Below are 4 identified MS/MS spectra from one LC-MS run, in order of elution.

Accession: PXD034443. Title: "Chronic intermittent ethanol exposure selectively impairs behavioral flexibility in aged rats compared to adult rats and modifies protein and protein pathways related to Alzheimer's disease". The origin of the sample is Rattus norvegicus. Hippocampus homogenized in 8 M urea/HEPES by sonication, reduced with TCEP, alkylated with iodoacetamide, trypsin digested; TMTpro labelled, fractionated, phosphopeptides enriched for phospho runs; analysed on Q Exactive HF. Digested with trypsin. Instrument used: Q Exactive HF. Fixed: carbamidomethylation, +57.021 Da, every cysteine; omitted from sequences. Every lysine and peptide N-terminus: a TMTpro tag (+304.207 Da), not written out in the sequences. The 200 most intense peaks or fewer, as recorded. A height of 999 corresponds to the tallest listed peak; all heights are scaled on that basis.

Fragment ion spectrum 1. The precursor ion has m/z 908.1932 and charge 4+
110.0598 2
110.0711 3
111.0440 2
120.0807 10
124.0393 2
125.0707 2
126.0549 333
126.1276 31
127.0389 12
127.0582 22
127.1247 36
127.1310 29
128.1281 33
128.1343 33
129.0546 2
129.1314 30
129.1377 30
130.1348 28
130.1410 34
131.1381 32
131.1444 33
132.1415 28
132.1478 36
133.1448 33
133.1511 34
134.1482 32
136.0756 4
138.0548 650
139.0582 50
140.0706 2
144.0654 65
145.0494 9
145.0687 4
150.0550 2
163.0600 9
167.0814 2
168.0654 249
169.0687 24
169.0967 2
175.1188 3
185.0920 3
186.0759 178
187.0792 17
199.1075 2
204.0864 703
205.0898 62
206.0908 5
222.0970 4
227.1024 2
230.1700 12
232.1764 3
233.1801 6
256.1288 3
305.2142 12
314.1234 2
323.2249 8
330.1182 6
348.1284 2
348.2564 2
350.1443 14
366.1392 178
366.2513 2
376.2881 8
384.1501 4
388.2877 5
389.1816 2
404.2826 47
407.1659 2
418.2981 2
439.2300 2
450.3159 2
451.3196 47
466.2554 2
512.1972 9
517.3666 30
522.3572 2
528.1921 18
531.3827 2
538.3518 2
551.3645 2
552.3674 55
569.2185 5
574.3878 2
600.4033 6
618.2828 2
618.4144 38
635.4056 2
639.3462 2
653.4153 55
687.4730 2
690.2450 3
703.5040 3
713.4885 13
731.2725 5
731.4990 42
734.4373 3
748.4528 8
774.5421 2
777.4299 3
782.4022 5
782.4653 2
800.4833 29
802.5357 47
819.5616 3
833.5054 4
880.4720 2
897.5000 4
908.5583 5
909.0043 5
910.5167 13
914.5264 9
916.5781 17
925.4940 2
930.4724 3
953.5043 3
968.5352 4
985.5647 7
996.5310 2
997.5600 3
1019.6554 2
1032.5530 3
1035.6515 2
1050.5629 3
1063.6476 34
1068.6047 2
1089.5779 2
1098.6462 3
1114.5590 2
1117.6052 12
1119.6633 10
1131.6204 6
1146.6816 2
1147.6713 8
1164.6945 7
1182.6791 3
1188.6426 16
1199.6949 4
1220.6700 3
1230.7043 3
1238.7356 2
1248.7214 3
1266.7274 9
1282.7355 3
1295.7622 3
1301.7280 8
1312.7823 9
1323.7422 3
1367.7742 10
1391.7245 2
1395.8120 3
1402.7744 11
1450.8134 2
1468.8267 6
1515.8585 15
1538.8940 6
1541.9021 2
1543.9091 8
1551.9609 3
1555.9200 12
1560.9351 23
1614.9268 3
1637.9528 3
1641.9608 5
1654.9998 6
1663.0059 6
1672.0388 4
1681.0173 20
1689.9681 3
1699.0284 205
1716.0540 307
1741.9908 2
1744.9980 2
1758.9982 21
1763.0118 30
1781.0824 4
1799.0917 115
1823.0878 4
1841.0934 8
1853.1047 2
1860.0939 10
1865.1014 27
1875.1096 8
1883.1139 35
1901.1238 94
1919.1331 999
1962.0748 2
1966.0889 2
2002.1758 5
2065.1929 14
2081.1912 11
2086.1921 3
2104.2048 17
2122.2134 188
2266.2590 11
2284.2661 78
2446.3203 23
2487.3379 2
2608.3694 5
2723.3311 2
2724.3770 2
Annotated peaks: 126.1276: tag reporter; 127.1247: tag reporter; 127.1310: tag reporter; 128.1281: tag reporter; 128.1343: tag reporter; 129.1314: tag reporter; 129.1377: tag reporter; 130.1348: tag reporter; 130.1410: tag reporter; 131.1381: tag reporter; 131.1444: tag reporter; 132.1415: tag reporter; 132.1478: tag reporter; 133.1448: tag reporter; 133.1511: tag reporter; 134.1482: tag reporter; 138.0548: ox HexNAc fragment; 139.0582: ox HexNAc fragment M+1; 144.0654: ox HexNAc fragment; 145.0687: ox HexNAc fragment M+1; 168.0654: ox HexNAc-2H2O; 169.0687: ox HexNAc-2H2O M+1; 186.0759: ox HexNAc-H2O; 187.0792: ox HexNAc-H2O M+1; 204.0864: ox HexNAc; 205.0898: ox HexNAc M+1; 206.0908: ox HexNAc M+2; 305.2142: tag ion; 366.1392: ox HexHexNAc; 404.2826: b1; 451.3196: y1; 517.3666: b2; 528.1921: ox Hex2HexNAc; 552.3674: y2; 618.4144: b3; 635.4056: y3-H2O; 653.4153: y3; 703.5040: a4; 713.4885: b4-H2O; 731.4990: b4; 774.5421: a5; 800.4833: y4; 802.5357: b5; 916.5781: b6; 1035.6515: a7; 1063.6476: b7; 1716.0540: Y0; 1919.1331: Y1; 2122.2134: Y2; 2284.2661: Y3; 2446.3203: Y4
Proposed peptide: VLTLANFTTK carrying about 1914 Da of N-glycan of unsettled composition (fairly confident, 90%)

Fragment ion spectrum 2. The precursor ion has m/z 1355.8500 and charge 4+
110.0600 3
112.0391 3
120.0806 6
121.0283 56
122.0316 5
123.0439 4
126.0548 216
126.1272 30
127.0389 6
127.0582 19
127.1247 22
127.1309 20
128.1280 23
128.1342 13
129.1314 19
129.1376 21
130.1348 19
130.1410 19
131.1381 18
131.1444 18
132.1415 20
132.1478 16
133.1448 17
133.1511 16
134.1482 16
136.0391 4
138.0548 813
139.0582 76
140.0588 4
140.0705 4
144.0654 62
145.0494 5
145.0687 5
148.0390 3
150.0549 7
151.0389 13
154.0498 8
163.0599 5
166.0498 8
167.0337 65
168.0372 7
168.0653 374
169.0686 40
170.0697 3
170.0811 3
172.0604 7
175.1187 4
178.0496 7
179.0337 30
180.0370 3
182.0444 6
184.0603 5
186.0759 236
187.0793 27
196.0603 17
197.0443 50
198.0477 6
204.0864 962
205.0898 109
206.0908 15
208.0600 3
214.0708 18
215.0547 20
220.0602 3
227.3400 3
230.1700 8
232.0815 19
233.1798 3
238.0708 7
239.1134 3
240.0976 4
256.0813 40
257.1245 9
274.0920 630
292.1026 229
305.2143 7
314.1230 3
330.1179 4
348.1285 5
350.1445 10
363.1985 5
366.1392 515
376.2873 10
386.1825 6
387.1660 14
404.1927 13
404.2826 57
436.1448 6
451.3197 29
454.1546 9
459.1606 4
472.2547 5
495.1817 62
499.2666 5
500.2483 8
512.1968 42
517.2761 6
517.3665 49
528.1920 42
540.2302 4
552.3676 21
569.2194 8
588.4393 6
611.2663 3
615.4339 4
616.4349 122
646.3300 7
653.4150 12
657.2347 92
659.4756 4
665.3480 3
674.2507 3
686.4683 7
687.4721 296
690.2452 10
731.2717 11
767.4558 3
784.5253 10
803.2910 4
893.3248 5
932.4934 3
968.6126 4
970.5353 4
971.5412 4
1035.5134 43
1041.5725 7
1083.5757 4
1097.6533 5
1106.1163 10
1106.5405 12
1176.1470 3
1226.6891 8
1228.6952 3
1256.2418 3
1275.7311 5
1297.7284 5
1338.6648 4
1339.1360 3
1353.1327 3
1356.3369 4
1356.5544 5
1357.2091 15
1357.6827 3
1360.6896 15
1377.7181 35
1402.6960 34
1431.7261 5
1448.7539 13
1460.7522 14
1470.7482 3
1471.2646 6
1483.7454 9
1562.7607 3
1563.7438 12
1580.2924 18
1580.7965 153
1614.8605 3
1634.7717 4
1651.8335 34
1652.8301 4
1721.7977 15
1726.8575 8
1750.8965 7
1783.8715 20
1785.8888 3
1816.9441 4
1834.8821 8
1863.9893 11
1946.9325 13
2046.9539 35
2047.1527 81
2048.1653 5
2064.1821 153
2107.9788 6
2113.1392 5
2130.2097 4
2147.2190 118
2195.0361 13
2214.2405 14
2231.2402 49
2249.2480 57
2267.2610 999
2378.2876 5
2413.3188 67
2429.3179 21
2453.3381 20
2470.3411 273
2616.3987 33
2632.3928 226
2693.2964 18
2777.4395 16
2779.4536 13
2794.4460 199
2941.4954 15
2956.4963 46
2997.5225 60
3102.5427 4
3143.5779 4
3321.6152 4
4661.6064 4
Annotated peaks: 126.1272: tag reporter; 127.1247: tag reporter; 127.1309: tag reporter; 128.1280: tag reporter; 128.1342: tag reporter; 129.1314: tag reporter; 129.1376: tag reporter; 130.1348: tag reporter; 130.1410: tag reporter; 131.1381: tag reporter; 131.1444: tag reporter; 132.1415: tag reporter; 132.1478: tag reporter; 133.1448: tag reporter; 133.1511: tag reporter; 134.1482: tag reporter; 138.0548: ox HexNAc fragment; 139.0582: ox HexNAc fragment M+1; 144.0654: ox HexNAc fragment; 145.0687: ox HexNAc fragment M+1; 168.0653: ox HexNAc-2H2O; 169.0686: ox HexNAc-2H2O M+1; 170.0697: ox HexNAc-2H2O M+2; 186.0759: ox HexNAc-H2O; 187.0793: ox HexNAc-H2O M+1; 204.0864: ox HexNAc; 205.0898: ox HexNAc M+1; 206.0908: ox HexNAc M+2; 274.0920: ox NeuAc-H2O; 292.1026: ox NeuAc; 305.2143: tag ion; 366.1392: ox HexHexNAc; 404.2826: b1; 451.3197: y1; 512.1968: ox HexHexNAcFuc; 517.3665: b2; 528.1920: ox Hex2HexNAc; 540.2302: PPSEE internal; 552.3676: y2; 611.2663: PPSEEA internal; 616.4349: b3; 653.4150: y3; 657.2347: ox HexHexNAcNeuAc; 659.4756: a4; 687.4721: b4; 784.5253: b5; 1360.6896: y10-NH3; 1377.7181: y10; 1448.7539: y11; 2064.1821: Y0; 2267.2610: Y1; 2413.3188: Y1+Fuc; 2470.3411: Y2; 2616.3987: Y2+Fuc; 2632.3928: Y3; 2794.4460: Y4; 2956.4963: Y5
Proposed peptide: VLVAPPSEEANTTK carrying about 3356 Da of N-glycan of unsettled composition (fairly confident, 90%)

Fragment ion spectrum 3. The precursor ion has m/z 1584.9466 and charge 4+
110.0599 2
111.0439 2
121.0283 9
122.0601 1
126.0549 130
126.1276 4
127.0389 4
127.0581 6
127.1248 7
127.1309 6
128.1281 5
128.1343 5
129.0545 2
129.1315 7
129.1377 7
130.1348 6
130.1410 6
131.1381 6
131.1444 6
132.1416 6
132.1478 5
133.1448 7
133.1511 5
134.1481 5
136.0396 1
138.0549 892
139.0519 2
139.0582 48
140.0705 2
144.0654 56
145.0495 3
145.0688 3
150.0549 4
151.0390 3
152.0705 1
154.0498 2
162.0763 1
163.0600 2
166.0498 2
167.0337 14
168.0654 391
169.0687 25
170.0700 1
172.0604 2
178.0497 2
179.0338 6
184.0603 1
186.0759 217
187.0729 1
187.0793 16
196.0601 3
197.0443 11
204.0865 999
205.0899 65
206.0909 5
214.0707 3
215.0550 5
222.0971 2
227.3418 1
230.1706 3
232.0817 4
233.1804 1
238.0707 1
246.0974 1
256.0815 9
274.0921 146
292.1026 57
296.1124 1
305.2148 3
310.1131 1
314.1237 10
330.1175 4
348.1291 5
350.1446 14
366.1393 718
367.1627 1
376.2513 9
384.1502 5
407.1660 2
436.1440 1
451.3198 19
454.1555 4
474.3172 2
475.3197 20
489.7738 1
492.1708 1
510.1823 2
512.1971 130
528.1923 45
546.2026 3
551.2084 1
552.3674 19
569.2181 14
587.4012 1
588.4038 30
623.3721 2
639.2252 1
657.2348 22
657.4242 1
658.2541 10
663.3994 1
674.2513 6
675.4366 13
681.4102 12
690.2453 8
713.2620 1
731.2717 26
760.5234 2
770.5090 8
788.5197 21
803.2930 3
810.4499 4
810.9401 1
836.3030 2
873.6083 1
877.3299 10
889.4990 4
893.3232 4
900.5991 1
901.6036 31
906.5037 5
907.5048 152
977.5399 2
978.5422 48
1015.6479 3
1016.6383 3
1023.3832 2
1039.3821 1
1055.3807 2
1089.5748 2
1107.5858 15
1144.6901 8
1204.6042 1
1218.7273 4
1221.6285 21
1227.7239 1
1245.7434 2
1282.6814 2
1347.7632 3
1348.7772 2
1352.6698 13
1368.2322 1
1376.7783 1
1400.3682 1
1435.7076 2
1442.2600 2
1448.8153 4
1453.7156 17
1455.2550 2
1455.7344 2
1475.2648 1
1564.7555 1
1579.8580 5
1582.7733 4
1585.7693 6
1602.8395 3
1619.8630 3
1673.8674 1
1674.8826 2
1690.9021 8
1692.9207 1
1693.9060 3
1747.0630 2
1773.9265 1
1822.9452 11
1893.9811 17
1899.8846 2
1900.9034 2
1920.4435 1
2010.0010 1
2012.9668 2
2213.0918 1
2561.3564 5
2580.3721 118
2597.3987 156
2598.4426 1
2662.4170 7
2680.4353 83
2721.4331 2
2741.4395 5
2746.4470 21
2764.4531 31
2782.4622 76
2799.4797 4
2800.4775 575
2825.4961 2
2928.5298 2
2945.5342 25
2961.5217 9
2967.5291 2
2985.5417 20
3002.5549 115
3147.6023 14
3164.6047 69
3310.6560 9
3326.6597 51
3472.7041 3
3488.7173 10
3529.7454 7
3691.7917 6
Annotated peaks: 126.1276: tag reporter; 127.1248: tag reporter; 127.1309: tag reporter; 128.1281: tag reporter; 128.1343: tag reporter; 129.1315: tag reporter; 129.1377: tag reporter; 130.1348: tag reporter; 130.1410: tag reporter; 131.1381: tag reporter; 131.1444: tag reporter; 132.1416: tag reporter; 132.1478: tag reporter; 133.1448: tag reporter; 133.1511: tag reporter; 134.1481: tag reporter; 138.0549: ox HexNAc fragment; 139.0582: ox HexNAc fragment M+1; 144.0654: ox HexNAc fragment; 145.0688: ox HexNAc fragment M+1; 168.0654: ox HexNAc-2H2O; 169.0687: ox HexNAc-2H2O M+1; 170.0700: ox HexNAc-2H2O M+2; 186.0759: ox HexNAc-H2O; 187.0793: ox HexNAc-H2O M+1; 204.0865: ox HexNAc; 205.0899: ox HexNAc M+1; 206.0909: ox HexNAc M+2; 274.0921: ox NeuAc-H2O; 292.1026: ox NeuAc; 305.2148: tag ion; 366.1393: ox HexHexNAc; 451.3198: y1; 475.3197: b2; 512.1971: ox HexHexNAcFuc; 528.1923: ox Hex2HexNAc; 552.3674: y2; 588.4038: b3; 657.2348: ox HexHexNAcNeuAc; 663.3994: y3-H2O; 675.4366: b4; 681.4102: y3; 760.5234: a5; 788.5197: b5; 873.6083: a6; 901.6036: b6; 907.5048: y5; 978.5422: y6; 1107.5858: y7; 1221.6285: y8; 1352.6698: y9; 1453.7156: y10; 2597.3987: Y0; 2800.4775: Y1
Proposed peptide: AVISLLNETMNEAPEETK with an N-glycan of about 3738 Da, composition not settled, taking the precursor as the M+1 isotope peak (fairly confident, 90%)

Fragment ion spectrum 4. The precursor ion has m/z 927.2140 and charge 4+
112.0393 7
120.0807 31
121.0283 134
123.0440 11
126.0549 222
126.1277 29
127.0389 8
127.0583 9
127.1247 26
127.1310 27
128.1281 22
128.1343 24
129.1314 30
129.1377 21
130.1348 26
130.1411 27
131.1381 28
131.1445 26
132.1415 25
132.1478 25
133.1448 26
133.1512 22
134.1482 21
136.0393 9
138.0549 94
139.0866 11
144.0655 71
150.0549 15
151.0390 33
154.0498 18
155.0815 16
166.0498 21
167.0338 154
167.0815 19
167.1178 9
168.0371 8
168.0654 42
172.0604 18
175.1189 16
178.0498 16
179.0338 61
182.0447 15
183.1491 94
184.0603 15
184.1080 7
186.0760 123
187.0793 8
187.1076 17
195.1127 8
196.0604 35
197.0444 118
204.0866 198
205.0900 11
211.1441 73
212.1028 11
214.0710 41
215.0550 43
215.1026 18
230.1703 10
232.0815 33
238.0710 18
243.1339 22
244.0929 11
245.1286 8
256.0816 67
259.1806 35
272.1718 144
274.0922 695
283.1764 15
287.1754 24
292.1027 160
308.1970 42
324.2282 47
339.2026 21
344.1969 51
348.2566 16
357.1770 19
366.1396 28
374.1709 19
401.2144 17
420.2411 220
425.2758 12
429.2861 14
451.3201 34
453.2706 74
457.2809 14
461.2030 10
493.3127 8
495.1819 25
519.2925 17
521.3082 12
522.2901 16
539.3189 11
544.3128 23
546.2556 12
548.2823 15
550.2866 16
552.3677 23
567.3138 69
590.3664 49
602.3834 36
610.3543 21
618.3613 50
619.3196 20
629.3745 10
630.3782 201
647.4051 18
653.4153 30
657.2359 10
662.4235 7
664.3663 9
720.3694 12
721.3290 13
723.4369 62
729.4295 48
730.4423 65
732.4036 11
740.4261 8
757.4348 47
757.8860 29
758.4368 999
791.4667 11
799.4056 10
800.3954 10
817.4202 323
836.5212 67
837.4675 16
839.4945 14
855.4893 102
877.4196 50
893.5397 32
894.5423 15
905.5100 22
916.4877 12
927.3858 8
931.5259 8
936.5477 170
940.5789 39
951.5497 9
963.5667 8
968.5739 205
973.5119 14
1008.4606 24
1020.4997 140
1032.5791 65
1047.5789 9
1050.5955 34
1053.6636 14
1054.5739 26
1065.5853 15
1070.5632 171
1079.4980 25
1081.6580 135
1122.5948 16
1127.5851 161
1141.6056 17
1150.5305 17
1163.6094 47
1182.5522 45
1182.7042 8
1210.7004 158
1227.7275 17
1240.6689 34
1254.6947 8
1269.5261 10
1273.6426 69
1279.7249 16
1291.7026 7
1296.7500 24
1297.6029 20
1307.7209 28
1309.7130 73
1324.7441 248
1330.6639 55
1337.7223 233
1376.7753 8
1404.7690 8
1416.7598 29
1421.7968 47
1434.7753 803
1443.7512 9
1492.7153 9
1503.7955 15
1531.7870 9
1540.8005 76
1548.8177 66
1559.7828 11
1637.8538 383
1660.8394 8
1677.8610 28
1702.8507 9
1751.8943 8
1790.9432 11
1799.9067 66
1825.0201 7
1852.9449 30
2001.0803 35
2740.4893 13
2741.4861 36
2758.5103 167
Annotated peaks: 120.0807: Imm-F; 126.1277: tag reporter; 127.1247: tag reporter; 127.1310: tag reporter; 128.1281: tag reporter; 128.1343: tag reporter; 129.1314: tag reporter; 129.1377: tag reporter; 130.1348: tag reporter; 130.1411: tag reporter; 131.1381: tag reporter; 131.1445: tag reporter; 132.1415: tag reporter; 132.1478: tag reporter; 133.1448: tag reporter; 133.1512: tag reporter; 134.1482: tag reporter; 138.0549: ox HexNAc fragment; 144.0655: ox HexNAc fragment; 155.0815: GP internal; 167.1178: PP-CO internal; 168.0654: ox HexNAc-2H2O; 183.1491: PL-CO internal; 184.1080: NP-CO internal; 186.0760: ox HexNAc-H2O; 187.0793: ox HexNAc-H2O M+1; 195.1127: PP internal; 204.0866: ox HexNAc; 205.0900: ox HexNAc M+1; 211.1441: PL internal; 212.1028: NP internal; 243.1339: LE internal; 244.0929: EN internal; 272.1718: y2; 274.0922: ox NeuAc-H2O; 292.1027: ox NeuAc; 308.1970: PPL internal; 324.2282: PLL internal; 339.2026: PLQ internal; 357.1770: LEN internal; 366.1396: ox HexHexNAc; 374.1709: FEP internal; 420.2411: b1; 453.2706: PLLE internal; 519.2925: PPLGPG internal; 521.3082: PLGPGV internal; 546.2556: PTAFE internal; 567.3138: PLLEN internal; 602.3834: a3; 619.3196: y5; 630.3782: b3; 662.4235: PLQPLL internal; 664.3663: PLLENP internal; 730.4423: a4; 758.4368: b4; 817.4202: y7; 855.4893: b5; 940.5789: a6; 968.5739: b6; 1053.6636: a7; 1070.5632: y10; 1081.6580: b7; 1127.5851: y11; 1182.7042: a8; 1210.7004: b8; 1240.6689: y12; 1296.7500: a9; 1307.7209: b9-NH3; 1324.7441: b9; 1337.7223: y13; 1416.7598: y14-H2O; 1421.7968: b10; 1434.7753: y14; 1548.8177: y15; 1677.8610: y16; 2001.0803: y19; 2758.5103: Y0
Proposed peptide: DPLQPLLENPPLGPGVPT(O-HexNAc1Hex1NeuAc2)AFEPR (fairly confident, 90%)
Modified residues: O-linked sugar of composition HexNAc1Hex1NeuAc2 on T18
Molecular formula: C157[13C]7H258N32[15N]2O62